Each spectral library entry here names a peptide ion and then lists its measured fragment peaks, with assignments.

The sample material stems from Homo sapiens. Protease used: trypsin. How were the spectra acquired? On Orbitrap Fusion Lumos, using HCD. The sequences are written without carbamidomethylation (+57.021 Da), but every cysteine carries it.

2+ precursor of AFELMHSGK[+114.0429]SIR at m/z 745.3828
	178.206; 319
	178.226; 338
	191.116; 200 "a(2)"
	219.111; 194 "b(2)"
	288.414; 103
	348.155; 380 "b(3)"
	349.747; 111
	440.745; 101 "y(7)-H2O^2"
	449.745; 219 "y(7)^2"
	461.241; 154 "b(4)"
	515.268; 142 "y(8)^2"
	571.814; 132 "y(9)^2"
	572.308; 132
	581.301; 124
	636.330; 179 "y(10)^2"
	649.215; 104
	674.395; 329 "y(5)"
	729.336; 119 "b(6)"
	736.377; 150 "parent-H2O^2"
	761.428; 740 "y(6)"
	787.427; 122
	871.370; 132
	881.469; 133 "y(7)-NH3"
	898.484; 999 "y(7)"
	948.165; 122
	1029.524; 628 "y(8)"
	1142.598; 262 "y(9)"
	1271.659; 150 "y(10)"
ID confidence: 99%

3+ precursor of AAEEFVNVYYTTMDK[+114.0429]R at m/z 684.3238
	178.204; 183
	178.224; 663
	186.122; 122 "internal-VN-CO"
	199.073; 60
	201.087; 64 "internal-AE"
	214.118; 338 "internal-VN"
	219.149; 71
	231.439; 62
	241.082; 105 "internal-EE-H2O"
	259.094; 163 "internal-EE"
	272.123; 155 "b(3)"
	280.472; 67
	299.139; 90
	313.186; 83 "internal-VNV"
	361.187; 181 "internal-FVN"
	376.189; 66 "internal-EFV"
	396.223; 68
	401.167; 88 "b(4)"
	417.258; 485 "y(2)"
	429.089; 134
	460.250; 82
	518.570; 77
	521.232; 73
	532.290; 170 "y(3)"
	651.292; 91
	663.326; 355 "y(4)"
	673.317; 88
	700.334; 93
	761.351; 135 "b(7)"
	764.373; 529 "y(5)"
	860.414; 183 "b(8)"
	865.421; 855 "y(6)"
	961.924; 76
	1010.478; 146 "y(7)-H2O"
	1011.465; 104 "y(7)-NH3"
	1028.484; 999 "y(7)"
	1173.527; 123 "y(8)-H2O"
	1191.548; 988 "y(8)"
	1290.608; 148 "y(9)"
	1404.644; 193
ID confidence: 99%

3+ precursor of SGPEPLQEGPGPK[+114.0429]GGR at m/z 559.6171
	147.113; 45
	155.081; 82 "internal-GP"
	162.900; 39
	175.118; 45 "y(1)"
	178.218; 539
	183.148; 121
	199.107; 244 "internal-PE-CO"
	227.103; 293 "internal-PE"
	242.114; 118 "b(3)"
	257.816; 48
	284.123; 68 "internal-GPE"
	289.161; 126 "y(3)"
	314.680; 178 "y(5)^2"
	339.201; 185 "internal-PLQ"
	343.160; 73 "a(4)"
	354.264; 52
	371.157; 167 "b(4)"
	391.717; 343 "y(7)^2"
	420.228; 188 "y(8)^2"
	468.244; 59 "internal-EPLQ"
	476.755; 65
	511.599; 135 "y(14)^3"
	525.270; 122 "internal-PLQEG"
	539.771; 135 "y(10)-H2O^2"
	542.113; 95
	548.779; 132 "y(10)^2"
	605.321; 88 "y(11)^2"
	628.352; 241 "y(5)"
	645.337; 68 "y(12)-NH3^2"
	653.848; 999 "y(12)^2"
	685.373; 112 "y(6)"
	709.360; 132
	782.428; 381 "y(7)"
	839.447; 406 "y(8)"
	968.491; 331 "y(9)"
	1096.546; 217 "y(10)"
ID confidence: 99%